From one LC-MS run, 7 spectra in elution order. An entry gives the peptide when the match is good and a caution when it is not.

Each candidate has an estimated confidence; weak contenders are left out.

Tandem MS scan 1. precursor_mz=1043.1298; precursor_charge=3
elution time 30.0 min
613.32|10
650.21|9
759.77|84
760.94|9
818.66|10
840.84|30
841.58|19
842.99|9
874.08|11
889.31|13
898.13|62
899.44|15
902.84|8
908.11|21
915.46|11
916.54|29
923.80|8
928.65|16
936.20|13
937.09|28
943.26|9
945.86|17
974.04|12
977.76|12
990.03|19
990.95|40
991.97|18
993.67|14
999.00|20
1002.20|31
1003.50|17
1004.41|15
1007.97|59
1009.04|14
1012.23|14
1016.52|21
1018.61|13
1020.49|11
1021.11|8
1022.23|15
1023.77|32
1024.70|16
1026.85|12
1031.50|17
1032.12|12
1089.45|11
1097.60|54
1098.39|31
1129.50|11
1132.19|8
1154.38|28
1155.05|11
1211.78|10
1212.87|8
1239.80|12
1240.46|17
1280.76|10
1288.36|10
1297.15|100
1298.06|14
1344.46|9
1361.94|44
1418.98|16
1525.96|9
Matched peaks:
mz,ion
759.77,y13++
840.84,y14++ +Y
898.13,y15++ +N
990.95,y17++ +SV
1097.60,y19++ +VN
1154.38,y20++ +I
1239.80,y22++ +GN
1297.15,y23++ +N(deam)
1361.94,y24++ +E
650.21,b5
1016.52,b9-NH3
Best candidate: EYLEN(deam)GNIVNSVNYPNC(cam)SMGVC(cam)NSVHR (confidence 40%) or EYLENGNIVN(deam)SVNYPNC(cam)SMGVC(cam)NSVHR (confidence 25%) or EYLENGNIVNSVN(deam)YPNC(cam)SMGVC(cam)NSVHR (confidence 5%) or EYLENGNIVNSVNYPNC(cam)SMGVC(cam)N(deam)SVHR (confidence 5%)
Too few site-determining ions to place the modification firmly.
Precursor neutral mass: 3126.368 Da

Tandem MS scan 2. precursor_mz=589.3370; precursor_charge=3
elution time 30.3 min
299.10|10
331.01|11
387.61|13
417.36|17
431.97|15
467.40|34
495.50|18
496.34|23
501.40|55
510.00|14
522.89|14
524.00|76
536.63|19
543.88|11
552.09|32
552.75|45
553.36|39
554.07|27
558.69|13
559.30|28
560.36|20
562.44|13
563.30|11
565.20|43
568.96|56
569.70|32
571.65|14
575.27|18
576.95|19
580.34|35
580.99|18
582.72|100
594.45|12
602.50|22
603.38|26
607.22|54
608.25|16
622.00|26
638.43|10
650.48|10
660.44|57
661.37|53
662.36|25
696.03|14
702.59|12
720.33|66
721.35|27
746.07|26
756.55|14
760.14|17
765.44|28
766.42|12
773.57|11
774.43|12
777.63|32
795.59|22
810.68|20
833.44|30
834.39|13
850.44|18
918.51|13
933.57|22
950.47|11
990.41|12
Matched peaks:
mz,ion
607.22,y5
720.33,y6 +L
833.44,y7 +L
417.36,y7++
501.40,y9++ +PA
558.69,y10++ +D
777.63,y14++
650.48,b6
765.44,b7 +D
431.97,b8++ +P
933.57,b9 +A
467.40,b9++
524.00,b10++ +L
580.34,b11++ +L
702.59,b13++ +DE
760.14,b14++ +N(deam)
810.68,b15++ +T
608.25,y5 13C
721.35,y6 13C
766.42,b7 13C
834.39,y7 13C
Best candidate: VIKPVIDPALLDEN(deam)TK (confidence 90%)
Formula: C80H136N18O26
Mass error: +1.0 ppm
Intensity explained: 37%
Precursor neutral mass: 1764.989 Da
Order not shown by the fragments: V1-I2, K3-I6, D12-E13

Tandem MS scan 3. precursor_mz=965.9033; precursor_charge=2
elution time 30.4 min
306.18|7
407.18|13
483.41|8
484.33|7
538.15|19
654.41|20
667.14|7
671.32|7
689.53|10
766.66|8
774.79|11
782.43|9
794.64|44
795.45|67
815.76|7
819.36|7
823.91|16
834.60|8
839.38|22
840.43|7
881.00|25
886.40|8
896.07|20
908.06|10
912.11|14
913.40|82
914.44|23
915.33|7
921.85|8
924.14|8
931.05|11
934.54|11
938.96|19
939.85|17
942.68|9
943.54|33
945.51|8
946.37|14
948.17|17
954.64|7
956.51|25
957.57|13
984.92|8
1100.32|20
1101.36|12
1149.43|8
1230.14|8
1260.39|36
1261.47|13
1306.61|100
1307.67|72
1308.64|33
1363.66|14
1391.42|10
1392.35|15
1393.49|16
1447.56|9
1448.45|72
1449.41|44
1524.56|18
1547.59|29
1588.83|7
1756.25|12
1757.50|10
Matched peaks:
mz,ion
306.18,y2 +MR
407.18,y3 +T
538.15,y4 +M
667.14,y5 +E
782.43,y6 +N(deam)
839.38,y7 +G
1100.32,y9 +C(cam)T
1260.39,y10 +C(cam)
1391.42,y11 +M
1448.45,y12 +G
1547.59,y13 +V
823.91,y14++ +V
881.00,y15++ +N
483.41,b5
671.32,b7 +GM
1149.43,b11
1393.49,b13 +N(deam)E
1524.56,b14 +M
654.41,b7-NH3
840.43,y7 13C
1101.36,y9 13C
1261.47,y10 13C
1449.41,y12 13C
Best candidate: GINVVGMC(cam)C(cam)TGN(deam)EMTMR (confidence 98%)
Formula: C74H127N23O27S5
Mass error: +2.3 ppm
Intensity explained: 35%
Precursor neutral mass: 1929.792 Da
Order not shown by the fragments: G1-I2, C9-T10, M16-R17

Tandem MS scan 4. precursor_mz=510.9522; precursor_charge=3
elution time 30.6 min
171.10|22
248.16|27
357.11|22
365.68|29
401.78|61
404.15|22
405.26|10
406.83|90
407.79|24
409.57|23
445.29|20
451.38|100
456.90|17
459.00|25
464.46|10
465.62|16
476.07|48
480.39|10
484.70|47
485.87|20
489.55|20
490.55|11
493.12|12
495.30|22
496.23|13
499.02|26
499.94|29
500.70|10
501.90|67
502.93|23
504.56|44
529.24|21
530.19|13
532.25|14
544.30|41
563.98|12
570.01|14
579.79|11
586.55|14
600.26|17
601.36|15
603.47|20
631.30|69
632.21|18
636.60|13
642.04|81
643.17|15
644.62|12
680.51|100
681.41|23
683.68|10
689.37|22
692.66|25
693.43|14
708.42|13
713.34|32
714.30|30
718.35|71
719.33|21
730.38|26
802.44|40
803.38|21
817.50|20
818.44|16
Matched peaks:
mz,ion
248.16,y2 +TK
404.15,y4 +GV
532.25,y5 +Q
603.47,y6 +A
718.35,y7 +D
817.50,y8 +V
586.55,y12++
680.51,y14++ +GM
171.10,b2 +AV
529.24,b6
600.26,b7 +A
713.34,b8 +I
357.11,b8++
406.83,b9++ +V
464.46,b10++ +D
499.94,b11++ +A
563.98,b12++ +Q
642.04,b14++ +GV
692.66,b15++ +T
504.56,parent-H2O+++
719.33,y7 13C
Best candidate: AVGMAVAIVDAQGVTK with an M+1 precursor (confidence 99%)
Formula: C66H116N18O21S
Intensity explained: 40%
Precursor neutral mass: 1529.835 Da (M+1 peak)
Order not shown by the fragments: A1-V2, G3-M4, A5-V6, G13-V14

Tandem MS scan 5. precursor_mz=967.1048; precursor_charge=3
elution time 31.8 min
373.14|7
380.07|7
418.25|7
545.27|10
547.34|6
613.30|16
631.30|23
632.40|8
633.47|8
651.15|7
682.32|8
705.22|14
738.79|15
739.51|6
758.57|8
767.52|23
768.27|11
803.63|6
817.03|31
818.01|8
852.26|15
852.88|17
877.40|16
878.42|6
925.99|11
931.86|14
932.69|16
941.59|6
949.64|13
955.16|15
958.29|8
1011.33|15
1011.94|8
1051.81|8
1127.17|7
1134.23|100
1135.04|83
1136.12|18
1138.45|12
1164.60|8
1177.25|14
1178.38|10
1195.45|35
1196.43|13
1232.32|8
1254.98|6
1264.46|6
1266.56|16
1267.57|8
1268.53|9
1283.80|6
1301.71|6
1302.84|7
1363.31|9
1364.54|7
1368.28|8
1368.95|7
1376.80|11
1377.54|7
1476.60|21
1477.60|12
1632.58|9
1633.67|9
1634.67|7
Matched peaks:
mz,ion
418.25,y4
877.40,y8
1138.45,y10 +NF
1195.45,y11 +G
1266.56,y12 +A
373.14,b3 +QML
1264.46,b11
682.32,b12++ +V
1476.60,b13 +I
738.79,b13++
767.52,b14++ +G
1632.58,b15 +V
817.03,b15++
852.88,b16++ +A
1011.33,b19++ +GNF
1177.25,b22++ +DDT
1376.80,b26++ or y26-H2O++
878.42,y8 13C
1196.43,y11 13C
1267.57,y12 13C
1477.60,b13 13C
1633.67,b15 13C
Best candidate: QMLTQDGDNTC(cam)VIGVAGNFDDTQN(deam)GVK with an M+1 precursor (confidence 75%)
Precursor neutral mass: 2898.293 Da (M+1 peak)

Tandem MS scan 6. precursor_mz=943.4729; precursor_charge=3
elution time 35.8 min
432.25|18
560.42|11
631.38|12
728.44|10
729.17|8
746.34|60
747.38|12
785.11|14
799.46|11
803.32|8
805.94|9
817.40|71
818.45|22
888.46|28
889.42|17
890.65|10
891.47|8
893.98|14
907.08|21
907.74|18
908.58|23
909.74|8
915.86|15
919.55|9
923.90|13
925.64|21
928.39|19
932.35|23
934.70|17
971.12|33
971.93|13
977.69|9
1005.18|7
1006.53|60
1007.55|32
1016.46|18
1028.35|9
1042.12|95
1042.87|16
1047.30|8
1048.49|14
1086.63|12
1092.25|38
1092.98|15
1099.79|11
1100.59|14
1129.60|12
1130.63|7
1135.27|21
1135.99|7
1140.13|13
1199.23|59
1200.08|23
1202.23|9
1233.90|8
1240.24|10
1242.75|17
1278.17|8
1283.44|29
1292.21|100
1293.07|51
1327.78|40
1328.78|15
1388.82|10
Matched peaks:
mz,ion
432.25,y4
560.42,y5 +Q
746.34,y7 +Q(deam)G
817.40,y8 +A
888.46,y9 +A
1016.46,y10 +Q
1129.60,y11 +L
1388.82,y13 +C(cam)V
907.08,b17++
971.12,b18++ +Q
1006.53,b19++ +A
1042.12,b20++ +A
1135.27,b22++ +Q(deam)G
1199.23,b23++ +Q
1242.75,b24++ +S
1292.21,b25++ +V
1327.78,b26++ +A
747.38,y7 13C
818.45,y8 13C
889.42,y9 13C
1130.63,y11 13C
Best candidate: AGVKPEDVDEVLMGC(cam)VLQAAQ(deam)GQSVAR (confidence 65%) or AGVKPEDVDEVLMGC(cam)VLQAAQGQ(deam)SVAR (confidence 20%)
Too few site-determining ions to place the modification firmly.
Precursor neutral mass: 2827.397 Da

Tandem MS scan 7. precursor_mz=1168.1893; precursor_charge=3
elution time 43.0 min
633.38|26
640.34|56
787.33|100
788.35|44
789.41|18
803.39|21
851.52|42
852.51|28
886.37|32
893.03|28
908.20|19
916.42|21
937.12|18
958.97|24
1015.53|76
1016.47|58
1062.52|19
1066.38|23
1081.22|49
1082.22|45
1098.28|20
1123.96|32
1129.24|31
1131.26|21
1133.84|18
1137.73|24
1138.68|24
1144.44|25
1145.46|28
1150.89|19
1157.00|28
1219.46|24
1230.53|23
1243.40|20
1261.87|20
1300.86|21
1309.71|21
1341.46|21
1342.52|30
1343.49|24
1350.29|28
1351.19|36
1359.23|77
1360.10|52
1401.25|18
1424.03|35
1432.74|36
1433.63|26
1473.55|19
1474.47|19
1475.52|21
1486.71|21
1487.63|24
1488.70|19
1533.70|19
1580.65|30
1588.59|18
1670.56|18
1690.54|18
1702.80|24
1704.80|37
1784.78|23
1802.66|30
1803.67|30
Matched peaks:
mz,ion
640.34,y5
787.33,y6 +F
886.37,y7 +V
1144.44,y9 +EE
1486.71,y12 +DNL
851.52,y14++ +SQ
908.20,y15++ +L
1081.22,y18++ +MNT
1137.73,y19++ +L
1219.46,y20++ +Y
1066.38,b11
1342.52,b13 +YL
1473.55,b14 +M
1123.96,b21++
1784.78,b17-NH3
1015.53,y8 or y17++
788.35,y6 13C
1343.49,b13 13C
1474.47,b14 13C
1487.63,y12 13C
Best candidate: DTGATGAEYAEYLMNTLSQDNLEEVFN(deam)SYQK (confidence 55%) or DTGATGAEYAEYLMNTLSQDNLEEVFNSYQ(deam)K (confidence 25%)
Too few site-determining ions to place the modification firmly.
Precursor neutral mass: 3501.546 Da

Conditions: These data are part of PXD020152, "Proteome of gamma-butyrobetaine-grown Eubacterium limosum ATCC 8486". Organism(s): Eubacterium limosum. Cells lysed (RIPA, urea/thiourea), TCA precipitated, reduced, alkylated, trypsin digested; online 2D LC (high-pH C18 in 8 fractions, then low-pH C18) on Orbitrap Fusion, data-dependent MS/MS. Conditions of this sample: strain: ATCC 8486; genome: CP019962.1; material: cells; treatment: gamma-butyrobetaine as growth substrate; dose: 50 mM; medium: defined anaerobic low salt medium. Enzyme: trypsin. Data were collected on Orbitrap Fusion. MS2 resolution: low (0.5 m/z tolerance).